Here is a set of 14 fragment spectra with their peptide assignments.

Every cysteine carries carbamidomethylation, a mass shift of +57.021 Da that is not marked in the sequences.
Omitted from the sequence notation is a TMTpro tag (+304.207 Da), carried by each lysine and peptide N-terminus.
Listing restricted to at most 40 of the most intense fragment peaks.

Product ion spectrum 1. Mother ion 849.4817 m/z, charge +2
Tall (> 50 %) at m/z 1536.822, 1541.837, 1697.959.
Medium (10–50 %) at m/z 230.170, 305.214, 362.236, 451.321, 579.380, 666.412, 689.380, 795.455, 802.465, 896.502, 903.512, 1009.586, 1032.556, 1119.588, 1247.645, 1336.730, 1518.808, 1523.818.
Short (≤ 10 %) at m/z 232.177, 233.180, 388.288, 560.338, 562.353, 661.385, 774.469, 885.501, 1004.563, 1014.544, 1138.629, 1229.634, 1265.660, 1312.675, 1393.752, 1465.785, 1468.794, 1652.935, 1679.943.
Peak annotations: {"y1 +K": 451.321, "y2 +Q": 579.380, "y3 +S": 666.412, "y4 +E": 795.455, "y5 +T": 896.502, "y6 +L": 1009.586, "y7 +E": 1138.629, "y9 +PT": 1336.730, "b1 +G": 362.236, "b3 +PT": 560.338, "b4 +E": 689.380, "b5 +L": 802.465, "b6 +T": 903.512, "b7 +E": 1032.556, "b8 +S": 1119.588, "b9 +Q": 1247.645, "y2-NH3": 562.353, "b6-H2O": 885.501, "b7-H2O": 1014.544, "b9-H2O": 1229.634, "a4": 661.385, "a5": 774.469, "a7": 1004.563, "p": 1697.959, "whole tag": 305.214}
ID: GPTELTESQK
Estimated probability: 99%
Formula: C61[13C]14H126N14[15N]4O25; Calculated monoisotopic mass: 1696.9493 Da; Organism: Homo sapiens; Residues whose order the peaks leave open: P2-T3

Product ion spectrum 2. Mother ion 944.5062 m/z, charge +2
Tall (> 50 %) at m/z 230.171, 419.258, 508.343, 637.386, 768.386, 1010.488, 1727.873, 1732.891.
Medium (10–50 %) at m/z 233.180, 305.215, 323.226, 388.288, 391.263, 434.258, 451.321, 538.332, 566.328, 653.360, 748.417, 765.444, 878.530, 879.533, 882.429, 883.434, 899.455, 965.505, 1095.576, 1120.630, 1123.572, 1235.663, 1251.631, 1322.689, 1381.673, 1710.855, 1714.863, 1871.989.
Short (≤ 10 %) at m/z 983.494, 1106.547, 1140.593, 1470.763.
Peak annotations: {"y1 +K": 451.321, "y2 +G": 508.343, "y3 +E": 637.386, "y4 +Q": 765.444, "y5 +L": 878.530, "y7 +NQ": 1120.630, "y8 +D": 1235.663, "y9 +S": 1322.689, "b1 +N": 419.258, "b2 +F": 566.328, "b3 +S": 653.360, "b4 +D": 768.386, "b5 +N": 882.429, "b6 +Q": 1010.488, "b7 +L": 1123.572, "b8 +Q": 1251.631, "y4-NH3": 748.417, "b7-NH3": 1106.547, "a1": 391.263, "a2": 538.332, "a7": 1095.576, "whole tag": 305.215, "y5 13C": 879.533, "b5 13C": 883.434}
ID: NFSDNQLQEGK
Estimated probability: 99%
Formula: C69[13C]14H132N18[15N]4O27; Calculated monoisotopic mass: 1886.9983 Da; Organism: Homo sapiens; Residues whose order the peaks leave open: none

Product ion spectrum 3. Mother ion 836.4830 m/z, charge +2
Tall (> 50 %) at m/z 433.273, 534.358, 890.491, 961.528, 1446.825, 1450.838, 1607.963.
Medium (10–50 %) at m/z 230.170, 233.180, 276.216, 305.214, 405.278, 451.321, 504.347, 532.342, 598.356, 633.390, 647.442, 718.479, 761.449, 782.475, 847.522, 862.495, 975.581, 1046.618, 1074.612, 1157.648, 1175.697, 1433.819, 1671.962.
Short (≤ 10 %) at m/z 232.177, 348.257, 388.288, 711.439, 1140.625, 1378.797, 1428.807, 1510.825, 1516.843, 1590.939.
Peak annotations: {"y1 +K": 451.321, "y2 +M(ox)": 598.356, "y3 +I": 711.439, "y4 +A": 782.475, "y7 +TQE": 1140.625, "b1 +Q": 433.273, "b2 +V": 532.342, "b3 +T": 633.390, "b4 +Q": 761.449, "b5 +E": 890.491, "b6 +A": 961.528, "b7 +I": 1074.612, "y2-CH4SO": 534.358, "y3-CH4SO": 647.442, "y4-CH4SO": 718.479, "y5-CH4SO": 847.522, "y6-CH4SO": 975.581, "y8-CH4SO": 1175.697, "b8-CH4SO": 1157.648, "a1": 405.278, "a2": 504.347, "a5": 862.495, "a7": 1046.618, "p": 1671.962, "whole tag": 305.214}
ID: QVTQEAIM(ox)K
Estimated probability: 99%
Formula: C60[13C]14H128N14[15N]4O22S; Calculated monoisotopic mass: 1670.9522 Da; Organism: Homo sapiens; Residues whose order the peaks leave open: none

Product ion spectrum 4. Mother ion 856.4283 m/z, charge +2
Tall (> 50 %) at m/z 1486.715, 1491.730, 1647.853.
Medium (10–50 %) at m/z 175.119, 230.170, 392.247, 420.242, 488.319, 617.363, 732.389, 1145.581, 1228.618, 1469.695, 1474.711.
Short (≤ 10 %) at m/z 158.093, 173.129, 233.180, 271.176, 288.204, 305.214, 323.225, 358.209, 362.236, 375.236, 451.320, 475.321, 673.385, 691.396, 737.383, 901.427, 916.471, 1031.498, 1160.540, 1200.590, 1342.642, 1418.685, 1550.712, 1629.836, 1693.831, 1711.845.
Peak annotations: {"y1 +R": 175.119, "y2 +L": 288.204, "y3 +S": 375.236, "y4 +L": 488.319, "y5 +E": 617.363, "y6 +D": 732.389, "y10": 1145.581, "b1 +D": 420.242, "b4 +M(ox)GI": 737.383, "y1-NH3": 158.093, "y2-NH3": 271.176, "y3-NH3": 358.209, "y11-CH4SO": 1228.618, "b4-CH4SO": 673.385, "b6-CH4SO": 916.471, "b7-CH4SO": 1031.498, "b8-CH4SO": 1160.540, "a1": 392.247, "p": 1711.845, "whole tag": 305.214}
ID: DM(ox)GIQDDELSLR
Estimated probability: 99%
Formula: C64[13C]7H119N17[15N]2O27S; Calculated monoisotopic mass: 1710.8419 Da; Organism: Homo sapiens; Residues whose order the peaks leave open: G3-I4, Q5-D6

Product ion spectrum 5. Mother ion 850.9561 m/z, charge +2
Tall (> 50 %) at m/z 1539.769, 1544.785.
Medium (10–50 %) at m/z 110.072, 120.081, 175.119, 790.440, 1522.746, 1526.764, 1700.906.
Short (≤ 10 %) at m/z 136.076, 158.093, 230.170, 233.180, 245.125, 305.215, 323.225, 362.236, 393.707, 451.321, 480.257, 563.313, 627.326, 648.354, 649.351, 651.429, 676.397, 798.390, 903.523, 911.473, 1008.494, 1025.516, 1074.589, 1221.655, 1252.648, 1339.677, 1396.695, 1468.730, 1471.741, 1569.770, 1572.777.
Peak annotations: {"y1 +R": 175.119, "y4 +FAS": 480.257, "y5 +F": 627.326, "y7 +GN": 798.390, "y8 +L": 911.473, "y9 +N": 1025.516, "y12 +GGL": 1252.648, "y13 +S": 1339.677, "b1 +G": 362.236, "b4 +SGG": 563.313, "b5 +L": 676.397, "b6 +N": 790.440, "b7 +L": 903.523, "b9 +GN": 1074.589, "b10 +F": 1221.655, "y1-NH3": 158.093, "y2-NH3": 245.125, "y9-NH3": 1008.494, "p": 1700.906, "immonium F": 120.081, "whole tag": 305.215}
ID: GSGGLNLGNFFASR
Estimated probability: 99%
Formula: C69[13C]7H118N20[15N]2O22; Calculated monoisotopic mass: 1699.8967 Da; Organism: Homo sapiens; Residues whose order the peaks leave open: G8-N9, F11-S13

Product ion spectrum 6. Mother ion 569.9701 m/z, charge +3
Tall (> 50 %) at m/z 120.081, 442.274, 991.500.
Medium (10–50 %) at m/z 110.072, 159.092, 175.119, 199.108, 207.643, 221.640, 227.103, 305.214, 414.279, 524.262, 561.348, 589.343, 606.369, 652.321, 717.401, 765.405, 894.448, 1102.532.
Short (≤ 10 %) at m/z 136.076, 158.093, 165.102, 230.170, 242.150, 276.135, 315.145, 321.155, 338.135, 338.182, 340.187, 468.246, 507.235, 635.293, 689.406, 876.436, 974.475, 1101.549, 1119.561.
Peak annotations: {"y1 +R": 175.119, "y2 +Y": 338.182, "y3 +W": 524.262, "y4 +Q": 652.321, "y5 +I": 765.405, "y6 +E": 894.448, "y7 +P": 991.500, "y8 +Q": 1119.561, "b1 +H": 442.274, "b1++": 221.640, "b2 +F": 589.343, "b3 +Q": 717.401, "y1-NH3": 158.093, "y2-NH3": 321.155, "y3-NH3": 507.235, "y4-NH3": 635.293, "y6-H2O": 876.436, "y7-NH3": 974.475, "y8-H2O": 1101.549, "y8-NH3": 1102.532, "a1": 414.279, "a2": 561.348, "a3": 689.406, "int(PE-CO)": 199.108, "int(PE)": 227.103, "int(IQ)": 242.150, "int(FQ)": 276.135, "int(QW)": 315.145, "int(PEI)": 340.187, "int(QPEI)": 468.246, "immonium H": 110.072, "immonium F": 120.081, "immonium Y": 136.076, "immonium W": 159.092, "whole tag": 305.214}
ID: HFQPEIQWYR
Estimated probability: 99%
Formula: C75[13C]7H115N19[15N]2O19; Calculated monoisotopic mass: 1706.8854 Da; Organism: Homo sapiens; Residues whose order the peaks leave open: none

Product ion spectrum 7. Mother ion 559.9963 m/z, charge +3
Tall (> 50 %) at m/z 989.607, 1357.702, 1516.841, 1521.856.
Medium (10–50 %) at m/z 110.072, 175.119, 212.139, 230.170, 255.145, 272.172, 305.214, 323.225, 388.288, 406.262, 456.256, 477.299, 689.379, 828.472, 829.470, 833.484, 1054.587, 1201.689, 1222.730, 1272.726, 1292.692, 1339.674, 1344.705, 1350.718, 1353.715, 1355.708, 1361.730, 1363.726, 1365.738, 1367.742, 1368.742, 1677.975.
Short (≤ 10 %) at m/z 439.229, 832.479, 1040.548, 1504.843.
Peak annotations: {"y1 +R": 175.119, "y2 +P": 272.172, "y4 +PS": 456.256, "y6 +TK": 989.607, "y8 +PD": 1201.689, "y9 +A": 1272.726, "b1 +T": 406.262, "b2 +A": 477.299, "b4 +PD": 689.379, "b6 +TK": 1222.730, "y2-NH3": 255.145, "y4-NH3": 439.229, "p": 1677.975, "whole tag": 305.214}
ID: TAPDTKPSPR
Estimated probability: 99%
Formula: C61[13C]14H126N16[15N]4O22; Calculated monoisotopic mass: 1676.9707 Da; Organism: Homo sapiens; Residues whose order the peaks leave open: P3-D4, T5-K6, P7-S8

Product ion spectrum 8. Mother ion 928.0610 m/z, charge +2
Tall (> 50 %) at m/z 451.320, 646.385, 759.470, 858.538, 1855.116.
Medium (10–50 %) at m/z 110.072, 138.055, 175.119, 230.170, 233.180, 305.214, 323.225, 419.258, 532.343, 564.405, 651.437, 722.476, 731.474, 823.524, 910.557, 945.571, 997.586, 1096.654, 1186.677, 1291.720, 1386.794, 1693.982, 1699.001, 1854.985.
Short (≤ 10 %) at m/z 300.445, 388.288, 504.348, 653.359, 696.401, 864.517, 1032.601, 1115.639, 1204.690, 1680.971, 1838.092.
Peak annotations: {"y1 +K": 451.320, "y2 +I": 564.405, "y3 +S": 651.437, "y4 +A": 722.476, "y5 +T": 823.524, "y6 +S": 910.557, "y7 +S": 997.586, "y8 +V": 1096.654, "b1 +N": 419.258, "b2 +L": 532.343, "b3 +N": 646.385, "b4 +L": 759.470, "b5 +V": 858.538, "b6 +S": 945.571, "b7 +S": 1032.601, "b9 +TA": 1204.690, "b10 +S": 1291.720, "b8-H2O": 1115.639, "b9-H2O": 1186.677, "b11-H2O": 1386.794, "a2": 504.348, "a4": 731.474, "p": 1855.116, "whole tag": 305.214}
ID: NLNLVSSTASIK
Estimated probability: 99%
Formula: C69[13C]14H145N17[15N]4O25; Calculated monoisotopic mass: 1854.1072 Da; Organism: Homo sapiens; Residues whose order the peaks leave open: none

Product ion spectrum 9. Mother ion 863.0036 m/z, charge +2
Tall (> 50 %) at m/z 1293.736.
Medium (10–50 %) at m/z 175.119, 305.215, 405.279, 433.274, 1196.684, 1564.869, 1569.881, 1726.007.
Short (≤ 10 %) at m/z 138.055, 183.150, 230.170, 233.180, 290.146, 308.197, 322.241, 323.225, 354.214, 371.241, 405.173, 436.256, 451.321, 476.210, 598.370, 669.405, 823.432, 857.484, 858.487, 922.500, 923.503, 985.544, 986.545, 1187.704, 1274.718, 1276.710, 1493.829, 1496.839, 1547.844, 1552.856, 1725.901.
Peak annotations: {"y1 +R": 175.119, "y3 +PV": 371.241, "y6 +GAV": 598.370, "y7 +A": 669.405, "y9 +ST": 857.484, "y10 +Q": 985.544, "b1 +Q": 433.274, "y3-NH3": 354.214, "y13-H2O": 1274.718, "a1": 405.279, "int(PPI)": 308.197, "int(PPIQ)": 436.256, "whole tag": 305.215}
ID: QPPIQSTAGAVPVR
Estimated probability: 99%
Formula: C70[13C]7H130N20[15N]2O22; Calculated monoisotopic mass: 1723.9906 Da; Organism: Homo sapiens; Residues whose order the peaks leave open: P2-I4, S6-T7, G9-V11, P12-V13

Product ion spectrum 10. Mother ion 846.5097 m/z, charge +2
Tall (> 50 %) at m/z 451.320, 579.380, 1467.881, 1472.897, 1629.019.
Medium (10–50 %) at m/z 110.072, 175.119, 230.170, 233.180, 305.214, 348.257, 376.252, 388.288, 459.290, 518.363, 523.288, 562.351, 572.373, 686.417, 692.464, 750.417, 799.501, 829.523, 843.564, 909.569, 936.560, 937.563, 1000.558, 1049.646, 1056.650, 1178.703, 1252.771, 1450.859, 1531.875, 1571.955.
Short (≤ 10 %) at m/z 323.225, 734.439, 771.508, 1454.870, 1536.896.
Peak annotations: {"y1 +K": 451.320, "y2 +Q": 579.380, "y3 +I": 692.464, "y4 +H": 829.523, "y6 +NL": 1056.650, "b1 +A": 376.252, "b2 +M(ox)": 523.288, "b4 +IN": 750.417, "b6 +LH": 1000.558, "y2-NH3": 562.351, "y8-CH4SO": 1252.771, "b2-CH4SO": 459.290, "b3-CH4SO": 572.373, "b4-CH4SO": 686.417, "b5-CH4SO": 799.501, "b6-CH4SO": 936.560, "b7-CH4SO": 1049.646, "a1": 348.257, "immonium H": 110.072, "whole tag": 305.214}
ID: AM(ox)INLHIQK
Estimated probability: 99%
Formula: C63[13C]14H132N16[15N]4O19S; Calculated monoisotopic mass: 1691.0049 Da; Organism: Homo sapiens; Residues whose order the peaks leave open: none

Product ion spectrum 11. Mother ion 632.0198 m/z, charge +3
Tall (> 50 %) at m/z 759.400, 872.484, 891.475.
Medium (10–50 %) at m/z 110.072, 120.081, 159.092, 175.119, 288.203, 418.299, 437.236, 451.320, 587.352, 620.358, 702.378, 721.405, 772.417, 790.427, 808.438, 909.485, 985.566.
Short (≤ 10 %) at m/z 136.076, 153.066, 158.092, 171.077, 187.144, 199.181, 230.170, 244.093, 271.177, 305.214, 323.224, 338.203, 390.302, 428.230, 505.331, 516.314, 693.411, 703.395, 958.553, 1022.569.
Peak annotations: {"y1 +R": 175.119, "y2 +L": 288.203, "y4 +VE": 516.314, "y5 +A": 587.352, "y6 +D": 702.378, "y7 +G": 759.400, "y8 +I": 872.484, "y9 +L": 985.566, "b1 +L": 418.299, "b2 +S": 505.331, "b3 +D": 620.358, "b4 +T": 721.405, "b5 +S": 808.438, "b6 +T": 909.485, "b7 +L": 1022.569, "y1-NH3": 158.092, "y2-NH3": 271.177, "y8-NH3++": 428.230, "b4-H2O": 703.395, "b5-H2O": 790.427, "b6-H2O": 891.475, "a1": 390.302, "a4": 693.411, "int(GDA)": 244.093, "whole tag": 305.214}
ID: LSDTSTLIGDAVELR
Estimated probability: 99%
Formula: C75[13C]7H141N19[15N]2O29; Calculated monoisotopic mass: 1893.0380 Da; Organism: Homo sapiens; Residues whose order the peaks leave open: V12-E13

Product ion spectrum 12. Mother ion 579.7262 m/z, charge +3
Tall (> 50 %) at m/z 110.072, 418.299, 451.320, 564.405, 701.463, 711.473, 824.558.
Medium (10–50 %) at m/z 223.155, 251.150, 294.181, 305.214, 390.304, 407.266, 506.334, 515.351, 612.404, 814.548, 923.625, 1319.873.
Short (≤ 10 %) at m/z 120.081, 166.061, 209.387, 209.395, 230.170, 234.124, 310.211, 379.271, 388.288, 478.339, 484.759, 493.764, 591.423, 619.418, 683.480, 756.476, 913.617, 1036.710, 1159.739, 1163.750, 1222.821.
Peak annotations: {"y1 +K": 451.320, "y2 +L": 564.405, "y3 +H": 701.463, "y4 +L": 814.548, "y5 +V": 913.617, "y8 +PVL": 1222.821, "y9 +P": 1319.873, "b1 +L": 418.299, "b2 +P": 515.351, "b3 +P": 612.404, "b4 +V": 711.473, "b5 +L": 824.558, "b6 +V": 923.625, "b7 +L": 1036.710, "a1": 390.304, "a4": 683.480, "int(LH-CO)": 223.155, "int(LH)": 251.150, "int(PPV)": 294.181, "int(PVL)": 310.211, "int(PPVL)": 407.266, "int(PPVLV)": 506.334, "int(PPVLVL)": 619.418, "immonium H": 110.072, "whole tag": 305.214}
ID: LPPVLVLHLK
Estimated probability: 99%
Formula: C72[13C]14H147N15[15N]4O17; Calculated monoisotopic mass: 1736.1573 Da; Organism: Homo sapiens; Residues whose order the peaks leave open: none

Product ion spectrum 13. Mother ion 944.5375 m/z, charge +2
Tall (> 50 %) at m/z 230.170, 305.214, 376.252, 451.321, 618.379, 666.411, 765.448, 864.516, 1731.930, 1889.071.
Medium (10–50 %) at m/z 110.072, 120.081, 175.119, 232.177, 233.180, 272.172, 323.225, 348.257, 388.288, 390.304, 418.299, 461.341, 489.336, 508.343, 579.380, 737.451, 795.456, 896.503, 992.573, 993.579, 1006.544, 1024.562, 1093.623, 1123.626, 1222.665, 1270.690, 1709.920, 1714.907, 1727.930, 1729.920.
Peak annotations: {"y1 +K": 451.321, "y2 +Q": 579.380, "y3 +S": 666.411, "y4 +E": 795.456, "y5 +T": 896.503, "y6 +Q": 1024.562, "y7 +V": 1123.626, "y8 +F": 1270.690, "b1 +A": 376.252, "b2 +L": 489.336, "b3 +E": 618.379, "b4 +F": 765.448, "b5 +V": 864.516, "b6 +Q": 992.573, "b7 +T": 1093.623, "b8 +E": 1222.665, "y6-H2O": 1006.544, "a1": 348.257, "a2": 461.341, "a4": 737.451, "immonium F": 120.081, "whole tag": 305.214}
ID: ALEFVQTESQK
Estimated probability: 99%
Formula: C72[13C]14H140N16[15N]4O26; Calculated monoisotopic mass: 1887.0599 Da; Organism: Homo sapiens; Residues whose order the peaks leave open: none

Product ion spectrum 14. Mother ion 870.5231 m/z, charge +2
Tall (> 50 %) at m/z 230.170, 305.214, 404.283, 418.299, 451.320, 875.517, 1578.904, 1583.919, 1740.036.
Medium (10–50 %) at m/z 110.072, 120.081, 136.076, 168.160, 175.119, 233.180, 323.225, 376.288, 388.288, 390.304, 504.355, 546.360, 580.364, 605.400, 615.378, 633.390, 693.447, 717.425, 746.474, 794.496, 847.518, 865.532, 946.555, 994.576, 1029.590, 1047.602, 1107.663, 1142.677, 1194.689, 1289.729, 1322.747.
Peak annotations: {"y1 +K": 451.320, "y2 +E": 580.364, "y3 +I": 693.447, "y4 +T": 794.496, "y5 +A": 865.532, "y6 +E": 994.576, "y7 +L": 1107.663, "y8 +S": 1194.689, "y9 +Q": 1322.747, "b1 +I": 418.299, "b2 +Q": 546.360, "b3 +S": 633.390, "b4 +L": 746.474, "b5 +E": 875.517, "b6 +A": 946.555, "b7 +T": 1047.602, "b9 +IE": 1289.729, "y5-H2O": 847.518, "b3-H2O": 615.378, "b7-H2O": 1029.590, "b8-H2O": 1142.677, "a1": 390.304, "a3": 605.400, "p": 1740.036, "whole tag": 305.214}
ID: IQSLEATIEK
Estimated probability: 99%
Formula: C65[13C]14H136N14[15N]4O24; Calculated monoisotopic mass: 1739.0326 Da; Organism: Homo sapiens; Residues whose order the peaks leave open: none

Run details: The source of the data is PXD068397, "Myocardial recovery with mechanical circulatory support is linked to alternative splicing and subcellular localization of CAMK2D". Species sampled: Homo sapiens. Cleaved with trypsin. What were the spectra measured on? Q Exactive HF-X. Fragment m/z values are singly charged equivalents where a charge could be assigned, and as recorded otherwise.